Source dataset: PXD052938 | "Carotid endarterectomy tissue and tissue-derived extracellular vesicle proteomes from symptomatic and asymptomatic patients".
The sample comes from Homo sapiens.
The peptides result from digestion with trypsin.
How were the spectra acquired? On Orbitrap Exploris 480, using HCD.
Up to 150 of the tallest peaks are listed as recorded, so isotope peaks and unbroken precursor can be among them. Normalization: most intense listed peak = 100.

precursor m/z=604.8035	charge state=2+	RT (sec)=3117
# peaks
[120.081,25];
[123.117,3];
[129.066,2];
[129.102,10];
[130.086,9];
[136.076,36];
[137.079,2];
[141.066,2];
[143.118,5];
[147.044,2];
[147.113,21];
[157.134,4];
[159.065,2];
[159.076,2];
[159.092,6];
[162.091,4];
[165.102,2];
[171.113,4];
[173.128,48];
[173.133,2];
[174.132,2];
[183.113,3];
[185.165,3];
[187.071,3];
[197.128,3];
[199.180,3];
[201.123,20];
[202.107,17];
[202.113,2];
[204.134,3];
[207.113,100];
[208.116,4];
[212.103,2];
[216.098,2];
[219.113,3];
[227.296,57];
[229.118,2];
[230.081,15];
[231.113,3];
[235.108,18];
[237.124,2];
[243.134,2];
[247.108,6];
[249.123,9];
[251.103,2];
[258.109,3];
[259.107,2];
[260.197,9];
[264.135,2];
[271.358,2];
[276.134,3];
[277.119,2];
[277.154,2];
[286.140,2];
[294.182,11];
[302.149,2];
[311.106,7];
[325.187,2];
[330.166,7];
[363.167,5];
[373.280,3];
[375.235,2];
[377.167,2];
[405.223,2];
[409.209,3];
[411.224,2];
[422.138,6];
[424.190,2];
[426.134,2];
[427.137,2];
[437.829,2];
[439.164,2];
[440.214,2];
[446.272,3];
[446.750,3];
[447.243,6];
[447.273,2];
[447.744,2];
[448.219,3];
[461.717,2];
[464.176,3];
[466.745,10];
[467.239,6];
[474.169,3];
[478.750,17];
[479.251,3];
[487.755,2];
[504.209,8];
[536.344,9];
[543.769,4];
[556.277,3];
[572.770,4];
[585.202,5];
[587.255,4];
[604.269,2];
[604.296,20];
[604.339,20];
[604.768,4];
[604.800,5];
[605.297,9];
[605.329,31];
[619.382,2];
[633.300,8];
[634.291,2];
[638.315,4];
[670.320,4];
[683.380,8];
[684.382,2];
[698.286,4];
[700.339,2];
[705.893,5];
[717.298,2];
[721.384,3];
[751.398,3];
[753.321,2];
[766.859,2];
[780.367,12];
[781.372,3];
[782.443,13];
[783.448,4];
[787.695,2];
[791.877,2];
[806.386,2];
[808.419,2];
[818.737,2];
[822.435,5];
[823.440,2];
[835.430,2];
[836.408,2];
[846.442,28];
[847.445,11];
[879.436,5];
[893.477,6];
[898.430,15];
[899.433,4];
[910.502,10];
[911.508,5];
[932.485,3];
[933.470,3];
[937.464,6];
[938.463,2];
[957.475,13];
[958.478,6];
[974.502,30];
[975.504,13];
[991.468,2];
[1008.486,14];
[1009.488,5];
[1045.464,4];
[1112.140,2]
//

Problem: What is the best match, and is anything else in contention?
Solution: SFQYM[+15.9949]YLLK
Confidence in the match: high

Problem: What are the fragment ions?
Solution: Imm-F = 120.081, y1-H2O = 129.102, y1-NH3 = 130.086, Imm-Y = 136.076, Imm-Y 13C = 137.079, y1 = 147.113, a2 = 207.113, a2 13C = 208.116, b2 = 235.108, y2 = 260.197, b3 = 363.167, y3 = 373.280, int(M[+15.9949]YL) = 424.190, int(QYM[+15.9949]) = 439.164, int(YM[+15.9949]Y) = 474.169, y7++ = 487.755, y4 = 536.344, int(YM[+15.9949]YL) = 587.255, y5-CH4SO = 619.382, y5 = 683.380, y5 13C = 684.382, y6-CH4SO = 782.443, y6-CH4SO 13C = 783.448, y6 = 846.442, y6 13C = 847.445, y7-CH4SO = 910.502, y7-CH4SO 13C = 911.508, y7-NH3 = 957.475, y7-NH3 13C = 958.478, y7 = 974.502, y7 13C = 975.504, b8-NH3 = 1045.464

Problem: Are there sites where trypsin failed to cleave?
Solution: Zero.

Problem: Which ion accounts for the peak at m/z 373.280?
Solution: m/z 373.280 = y3; the last 3 residues (LLK), charge 1+.